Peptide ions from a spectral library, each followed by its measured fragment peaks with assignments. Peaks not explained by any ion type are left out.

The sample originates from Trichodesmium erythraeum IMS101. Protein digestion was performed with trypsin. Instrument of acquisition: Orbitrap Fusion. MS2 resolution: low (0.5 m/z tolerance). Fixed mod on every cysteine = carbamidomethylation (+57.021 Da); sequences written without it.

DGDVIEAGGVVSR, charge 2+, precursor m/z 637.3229
```text
[173.07,9.03] [b2]
[175.13,5.26] [y1]
[262.17,3.66] [y2]
[270.09,5.47] [b3-H2O]
[288.12,66.26] [b3]
[344.22,3.15] [y3-NH3]
[359.22,18.60] [a4]
[361.24,3.48] [y3]
[387.16,16.38] [b4]
[472.30,2.82] [a5]
[517.32,8.31] [y5]
[574.34,42.75] [y6]
[575.32,10.09] [y6 13C]
[645.38,48.73] [y7]
[646.42,12.92] [y7 13C]
[756.42,11.30] [y8-H2O]
[774.43,100.00] [y8]
[775.43,32.32] [y8 13C]
[887.48,71.29] [y9]
[888.48,27.03] [y9 13C]
[986.60,4.89] [y10]
```
Certainty: firm, 99%

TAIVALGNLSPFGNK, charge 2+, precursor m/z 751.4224
```text
[145.10,11.54] [a2]
[147.09,12.96] [y1]
[173.05,37.35] [b2]
[261.12,10.76] [y2]
[286.13,36.28] [b3]
[318.20,20.94] [y3]
[357.22,17.27] [a4]
[428.20,11.04] [a5]
[438.28,12.17] [b5-H2O]
[456.29,14.76] [b5]
[544.22,13.35] [y5-H2O]
[545.23,21.95] [y5-NH3]
[562.27,100.00] [y5]
[569.25,11.05] [b6]
[649.34,40.48] [y6]
[650.34,15.14] [y6 13C]
[722.35,13.53] [b8-H2O]
[876.42,13.50] [y8]
[933.45,50.73] [y9]
[934.49,14.54] [y9 13C]
[1046.55,26.51] [y10]
[1047.59,9.61] [y10 13C]
[1117.52,41.09] [y11]
[1118.53,26.15] [y11 13C]
```
Certainty: firm, 99%

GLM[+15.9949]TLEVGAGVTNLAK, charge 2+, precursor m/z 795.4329
```text
[314.16,25.34] [y3-NH3]
[331.14,23.63] [y3]
[401.08,65.53] [b4-H2O]
[419.11,29.79] [b4]
[445.27,22.53] [y4]
[514.26,22.12] [b5-H2O]
[532.16,21.74] [b5]
[546.27,53.52] [y5]
[547.26,20.75] [y5 13C]
[645.26,19.79] [y6]
[702.38,32.03] [y7]
[773.43,23.50] [y8]
[799.45,29.05] [b8-H2O]
[830.48,100.00] [y9]
[831.41,56.49] [y9 13C]
[888.45,19.12] [b9]
[929.50,63.87] [y10]
[930.52,29.32] [y10 13C]
[1058.54,69.34] [y11]
[1059.47,40.23] [y11 13C]
[1171.70,21.64] [y12]
```
Certainty: firm, 99%

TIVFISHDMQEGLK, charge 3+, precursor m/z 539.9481
```text
[147.10,14.66] [y1]
[187.21,100.00] [a2]
[215.18,17.36] [b2]
[317.21,9.70] [y3]
[446.24,6.57] [y4]
[479.20,20.91] [y8^2+]
[522.73,24.77] [y9^2+ or b9^2+]
[570.26,5.70] [y10-H2O^2+]
[579.23,17.53] [y10^2+]
[652.82,12.45] [y11^2+]
[702.83,12.79] [y12^2+]
[705.35,10.37] [y6]
[820.33,32.81] [y7]
[821.40,10.25] [y7 13C]
[957.38,14.89] [y8]
[958.41,8.61] [y8 13C]
[1044.43,37.13] [y9 or b9]
[1157.53,12.96] [y10]
[1158.54,10.27] [y10 13C]
```
Certainty: firm, 99%